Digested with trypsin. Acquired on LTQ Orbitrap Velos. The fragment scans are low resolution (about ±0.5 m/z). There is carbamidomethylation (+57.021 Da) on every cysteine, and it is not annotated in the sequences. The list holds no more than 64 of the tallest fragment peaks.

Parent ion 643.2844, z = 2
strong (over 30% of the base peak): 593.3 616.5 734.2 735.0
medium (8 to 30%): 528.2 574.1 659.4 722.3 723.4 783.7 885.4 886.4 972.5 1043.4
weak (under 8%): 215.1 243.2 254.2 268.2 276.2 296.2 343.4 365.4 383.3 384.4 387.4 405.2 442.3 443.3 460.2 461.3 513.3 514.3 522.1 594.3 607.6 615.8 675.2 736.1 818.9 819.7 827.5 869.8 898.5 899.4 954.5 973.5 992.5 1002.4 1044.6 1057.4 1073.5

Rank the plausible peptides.
ELASYEGMEEK (secure)

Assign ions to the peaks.
y5+	593.3
y6+	722.3
y7+	885.4
y8+	972.5
y9+	1043.4
y7+ isotope	886.4
y6+ isotope	723.4
y5+ isotope	594.3
y8+ isotope	973.5
y9+ isotope	1044.6
b4-H2O+	383.3
y3+	405.2
y3-H2O+	387.4
a2+	215.1
b2+	243.2
b3-H2O+	296.2
y2+	276.2
b9-H2O+	992.5

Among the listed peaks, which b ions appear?
b2.

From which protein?
Spermidine/spermine N(1)-acetyltransferase-like protein 1 (Satl1, Q9D5N8), residues 597 to 607.

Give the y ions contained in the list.
y2, y3, y5, y6, y7, y8 and y9.

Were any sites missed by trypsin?
It has none.